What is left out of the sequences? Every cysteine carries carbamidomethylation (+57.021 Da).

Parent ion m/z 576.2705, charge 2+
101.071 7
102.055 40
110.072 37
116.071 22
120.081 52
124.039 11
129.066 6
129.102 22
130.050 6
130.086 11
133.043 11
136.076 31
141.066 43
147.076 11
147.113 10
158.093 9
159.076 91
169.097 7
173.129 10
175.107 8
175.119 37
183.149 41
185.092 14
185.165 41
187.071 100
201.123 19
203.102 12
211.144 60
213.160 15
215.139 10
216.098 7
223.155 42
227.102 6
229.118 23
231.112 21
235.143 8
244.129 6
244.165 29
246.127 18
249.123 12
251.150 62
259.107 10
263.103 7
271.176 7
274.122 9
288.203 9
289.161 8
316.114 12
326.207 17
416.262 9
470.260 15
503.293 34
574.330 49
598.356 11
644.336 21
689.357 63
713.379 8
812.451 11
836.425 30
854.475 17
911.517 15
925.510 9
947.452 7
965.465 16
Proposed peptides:
  GEEFDASQLR (99%)
Theoretical neutral mass: 1150.5255 Da
Precursor mass error: +0.9 ppm
Intensity explained: 40%
Bond coverage: 8 of 9
From protein: DNA gyrase subunit B (SEB0035, Q8GIT7)
Protein's organism: Synechococcus elongatus
Neutral mass: 1150.526 Da
Residues whose order the peaks leave open: G1-E2
Ion assignments:
101.071 7 immonium Q
102.055 40 immonium E
110.072 37 unknown
116.071 22 unknown
120.081 52 immonium F
124.039 11 unknown
129.066 6 unknown
129.102 22 unknown
130.050 6 unknown
130.086 11 unknown
133.043 11 unknown
136.076 31 unknown
141.066 43 unknown
147.076 11 unknown
147.113 10 unknown
158.093 9 y_1-NH3
159.076 91 a_2
169.097 7 unknown
173.129 10 unknown
175.107 8 unknown
175.119 37 y_1
183.149 41 unknown
185.092 14 unknown
185.165 41 unknown
187.071 100 b_2
201.123 19 unknown
203.102 12 unknown
211.144 60 unknown
213.160 15 unknown
215.139 10 unknown
216.098 7 unknown
223.155 42 unknown
227.102 6 unknown
229.118 23 unknown
231.112 21 unknown
235.143 8 unknown
244.129 6 unknown
244.165 29 unknown
246.127 18 unknown
249.123 12 unknown
251.150 62 unknown
259.107 10 unknown
263.103 7 unknown
271.176 7 y_2-NH3
274.122 9 unknown
288.203 9 y_2
289.161 8 unknown
316.114 12 b_3
326.207 17 unknown
416.262 9 y_3
470.260 15 unknown
503.293 34 y_4
574.330 49 y_5
598.356 11 unknown
644.336 21 unknown
689.357 63 y_6
713.379 8 unknown
812.451 11 unknown
836.425 30 y_7
854.475 17 unknown
911.517 15 unknown
925.510 9 unknown
947.452 7 y_8-H2O
965.465 16 y_8

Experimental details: The sample is from Synechococcus elongatus PCC 7942 = FACHB-805. Conditions of this sample: strain: PCC 7942; material: isolated thylakoid membranes; genotype: wild type; medium: BG11; treatment: growth light (40 µmol photons m-2 s-1); time: 14 days. Cleaved with trypsin. The measurements were made on Q Exactive.